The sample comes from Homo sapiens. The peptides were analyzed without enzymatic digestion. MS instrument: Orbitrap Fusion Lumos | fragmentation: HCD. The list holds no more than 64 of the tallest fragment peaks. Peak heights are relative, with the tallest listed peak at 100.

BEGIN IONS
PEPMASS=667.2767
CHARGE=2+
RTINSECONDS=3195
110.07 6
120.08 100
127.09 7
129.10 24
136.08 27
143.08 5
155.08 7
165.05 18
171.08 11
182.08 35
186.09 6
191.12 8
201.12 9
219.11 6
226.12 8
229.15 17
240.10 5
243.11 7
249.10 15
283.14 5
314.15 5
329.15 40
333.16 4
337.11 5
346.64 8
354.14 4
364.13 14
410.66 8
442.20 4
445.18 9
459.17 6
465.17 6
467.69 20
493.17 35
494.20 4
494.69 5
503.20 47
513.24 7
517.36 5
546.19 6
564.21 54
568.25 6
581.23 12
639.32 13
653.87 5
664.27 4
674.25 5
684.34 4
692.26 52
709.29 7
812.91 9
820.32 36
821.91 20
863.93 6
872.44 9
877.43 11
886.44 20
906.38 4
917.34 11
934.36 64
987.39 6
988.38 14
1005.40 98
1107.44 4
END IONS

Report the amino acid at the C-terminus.
Y = tyrosine.

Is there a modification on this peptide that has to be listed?
Yes. Mods: cyclisation to pyroglutamate on the N-terminus.

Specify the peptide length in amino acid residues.
It has 11 residues.

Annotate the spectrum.
y1 (182.08); y2 (329.15); b2 (249.10); b3 (364.13); b4 (493.17); b5 (564.21); b6 (692.26); b6^2 (346.64); b7 (820.32); b7^2 (410.66); b8 (934.36); b8^2 (467.69); b9 (1005.40); b9^2 (503.20); b5-H2O (546.19); b6-H2O (674.25); b8-NH3 (917.34); b8-NH3^2 (459.17); b9-H2O (987.39); b9-NH3 (988.38); b9-H2O^2 (494.20); b9-NH3^2 (494.69); a4 (465.17); a6 (664.27); a8 (906.38); internal NA (186.09); internal AF-CO (191.12); internal AF (219.11); internal QN (243.11); internal QNA (314.15); internal NAF (333.16); internal AQQN (442.20); immonium H (110.07); immonium F (120.08); immonium Y (136.08)

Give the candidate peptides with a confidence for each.
(-17.03)-QHDEAQQNAFY, high

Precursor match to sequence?
m/z calculated: 667.2758. Resulting error: +1.3 ppm.

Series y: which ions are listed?
y1 and y2.